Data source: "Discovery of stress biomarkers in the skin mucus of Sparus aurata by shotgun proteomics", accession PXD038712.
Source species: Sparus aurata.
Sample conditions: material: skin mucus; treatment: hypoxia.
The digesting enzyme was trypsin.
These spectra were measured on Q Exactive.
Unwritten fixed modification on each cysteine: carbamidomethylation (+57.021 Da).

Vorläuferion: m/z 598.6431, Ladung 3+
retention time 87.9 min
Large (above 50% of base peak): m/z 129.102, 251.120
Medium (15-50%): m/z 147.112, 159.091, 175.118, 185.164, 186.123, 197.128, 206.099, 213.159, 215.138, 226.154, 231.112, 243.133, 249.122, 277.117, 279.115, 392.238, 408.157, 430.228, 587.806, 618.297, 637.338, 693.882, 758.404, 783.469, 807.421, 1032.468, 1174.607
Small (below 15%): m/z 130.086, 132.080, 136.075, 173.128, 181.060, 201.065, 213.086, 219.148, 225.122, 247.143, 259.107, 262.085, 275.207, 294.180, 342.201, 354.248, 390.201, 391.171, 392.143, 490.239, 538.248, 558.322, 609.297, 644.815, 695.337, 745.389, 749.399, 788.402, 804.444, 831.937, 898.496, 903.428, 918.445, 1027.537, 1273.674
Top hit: MFEIVFEDPKKPGEK (prob. 99%)
Chemical formula: C83H128N18O24S | Calculated mass: 1792.9070 Da | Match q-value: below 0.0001 | Protein match: Bifunctional glutamate/proline--tRNA ligase (EPRS1, A0A671YUF6)
Peak annotations: 129.102 = y1-H2O, 130.086 = y1-NH3, 147.112 = y1, 251.120 = a2, 279.115 = b2, 342.201 = EIV internal, 354.248 = PKK internal, 390.201 = FEI internal, 392.143 = FED internal, 392.238 = y7²⁺, 408.157 = b3, 430.228 = y4, 558.322 = y5, 587.806 = y10²⁺, 637.338 = y11²⁺, 693.882 = y12²⁺, 749.399 = y13-H2O²⁺, 758.404 = y13²⁺, 783.469 = y7, 831.937 = y14²⁺, 898.496 = y8, 1027.537 = y9, 1174.607 = y10, 1273.674 = y11